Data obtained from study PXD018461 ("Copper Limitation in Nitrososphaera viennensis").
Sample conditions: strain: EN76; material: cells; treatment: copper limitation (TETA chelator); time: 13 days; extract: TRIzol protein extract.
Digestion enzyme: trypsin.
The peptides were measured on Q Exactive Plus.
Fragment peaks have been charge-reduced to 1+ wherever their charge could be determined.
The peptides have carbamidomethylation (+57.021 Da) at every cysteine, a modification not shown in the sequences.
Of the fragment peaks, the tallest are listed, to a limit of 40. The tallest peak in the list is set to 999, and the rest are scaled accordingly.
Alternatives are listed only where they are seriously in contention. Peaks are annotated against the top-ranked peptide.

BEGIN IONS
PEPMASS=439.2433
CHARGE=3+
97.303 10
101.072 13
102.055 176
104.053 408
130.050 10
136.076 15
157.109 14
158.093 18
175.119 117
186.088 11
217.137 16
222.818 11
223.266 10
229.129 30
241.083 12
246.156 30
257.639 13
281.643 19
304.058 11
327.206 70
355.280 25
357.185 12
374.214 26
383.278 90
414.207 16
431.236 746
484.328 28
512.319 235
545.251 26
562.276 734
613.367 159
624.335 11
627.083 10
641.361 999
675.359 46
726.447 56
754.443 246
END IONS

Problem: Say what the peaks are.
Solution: b5 = 641.361, y4 = 431.236, y5 = 562.276, imm M = 104.053, b6 = 754.443, b4 = 512.319, imm E = 102.055, a5 = 613.367, y1 = 175.119, b3 = 383.278, a6 = 726.447, y6 = 675.359, y2 = 246.156, y2-NH3 = 229.129, a4 = 484.328, y3 = 374.214, y5-NH3 = 545.251, a3 = 355.280, y5++ = 281.643, y1-NH3 = 158.093, y4-NH3 = 414.207, y1-H2O = 157.109, imm Q = 101.072, y3-NH3 = 357.185, GQ internal = 186.088, b5-NH3 = 624.335

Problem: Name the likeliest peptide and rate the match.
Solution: RIIEEIMGQAR [near certain, 99%]

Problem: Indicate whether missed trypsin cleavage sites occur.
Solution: Missed after R1; count 1.

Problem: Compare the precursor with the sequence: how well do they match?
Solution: The m/z calculates to 439.2432, so the error is +0.2 ppm.

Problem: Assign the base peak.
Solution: m/z 641.361 is assigned as b5, that is, the first 5 residues (RIIEE), charge 1+.